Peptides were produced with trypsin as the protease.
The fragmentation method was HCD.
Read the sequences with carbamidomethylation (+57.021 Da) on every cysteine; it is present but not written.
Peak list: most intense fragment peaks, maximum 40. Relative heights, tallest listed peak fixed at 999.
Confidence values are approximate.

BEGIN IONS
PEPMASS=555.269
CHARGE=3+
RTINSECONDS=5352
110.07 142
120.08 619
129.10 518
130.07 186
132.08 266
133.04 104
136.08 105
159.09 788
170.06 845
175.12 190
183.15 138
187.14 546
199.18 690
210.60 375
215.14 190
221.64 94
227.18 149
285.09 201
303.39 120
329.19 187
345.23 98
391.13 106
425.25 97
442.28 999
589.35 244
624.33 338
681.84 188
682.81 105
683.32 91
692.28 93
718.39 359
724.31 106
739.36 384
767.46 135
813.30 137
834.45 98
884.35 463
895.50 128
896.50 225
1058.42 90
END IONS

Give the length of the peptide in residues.
Residue count: 14.

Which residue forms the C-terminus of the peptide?
Leucine or isoleucine, i.e. L/I.

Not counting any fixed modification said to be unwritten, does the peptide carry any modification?
None.

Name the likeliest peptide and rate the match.
WDDQRESGTFPGRI
P(correct): 99%

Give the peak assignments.
y3	345.23
y4	442.28
y4++	221.64
y5	589.35
y8	834.45
y11++	624.33
y12++	681.84
y13++	739.36
y4-NH3	425.25
b9-NH3	1058.42
immonium F	120.08
immonium W	159.09

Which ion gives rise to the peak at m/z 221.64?
The peak at m/z 221.64 is the ion y4++, which here means the last 4 residues (PGRI), charge 2+.